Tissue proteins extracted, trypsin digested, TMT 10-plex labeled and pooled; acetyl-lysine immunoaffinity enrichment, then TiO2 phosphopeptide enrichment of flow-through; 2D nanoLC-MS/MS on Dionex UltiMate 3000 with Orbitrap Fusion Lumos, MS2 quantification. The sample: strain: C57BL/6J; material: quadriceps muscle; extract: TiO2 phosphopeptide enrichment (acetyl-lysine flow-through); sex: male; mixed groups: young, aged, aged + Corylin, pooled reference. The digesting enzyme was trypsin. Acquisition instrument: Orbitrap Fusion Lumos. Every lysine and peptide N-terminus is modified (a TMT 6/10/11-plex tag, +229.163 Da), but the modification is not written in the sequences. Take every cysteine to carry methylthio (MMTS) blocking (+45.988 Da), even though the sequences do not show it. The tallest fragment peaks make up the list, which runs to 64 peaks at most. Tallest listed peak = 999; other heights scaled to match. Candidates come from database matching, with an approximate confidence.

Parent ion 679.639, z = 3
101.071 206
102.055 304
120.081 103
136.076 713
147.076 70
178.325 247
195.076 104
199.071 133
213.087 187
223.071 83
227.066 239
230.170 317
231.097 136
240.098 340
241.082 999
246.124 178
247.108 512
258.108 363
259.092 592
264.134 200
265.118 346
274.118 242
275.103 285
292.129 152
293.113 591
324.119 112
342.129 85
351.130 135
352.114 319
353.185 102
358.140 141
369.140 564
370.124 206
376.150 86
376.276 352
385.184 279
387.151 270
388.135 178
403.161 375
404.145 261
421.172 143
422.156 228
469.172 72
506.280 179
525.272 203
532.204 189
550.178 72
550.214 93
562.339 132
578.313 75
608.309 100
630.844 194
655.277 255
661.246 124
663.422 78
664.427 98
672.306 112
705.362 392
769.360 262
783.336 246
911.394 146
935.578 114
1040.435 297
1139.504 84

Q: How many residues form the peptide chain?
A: Its length is 12 residues.

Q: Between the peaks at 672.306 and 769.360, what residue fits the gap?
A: Peak-to-peak difference 97.054; matches proline (P), residue mass 97.053.

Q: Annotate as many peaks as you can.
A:
376.276,y1 +K
525.272,y2 +C
672.306,y3 +M[Oxidation]
769.360,y4 +P
385.184,y4++
506.280,b2 +EF
655.277,b3 +C
783.336,b4 +Q
911.394,b5 +Q
1040.435,b6 +E
1139.504,b7 +V
608.309,y3-CH4SO
705.362,y4-CH4SO
353.185,y4-CH4SO++
101.071,immonium Q
102.055,immonium E
120.081,immonium F
230.170,tag ion

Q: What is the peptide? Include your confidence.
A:
1. EFCQQEVEPM[Oxidation]CK (99%)

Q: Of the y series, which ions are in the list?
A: y1, y2, y3 and y4.

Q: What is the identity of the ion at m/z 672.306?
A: At m/z 672.306 the ion is y3, which denotes the last 3 residues (MCK), charge 1+.

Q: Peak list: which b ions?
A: b2, b3, b4, b5, b6 and b7.

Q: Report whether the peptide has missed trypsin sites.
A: No.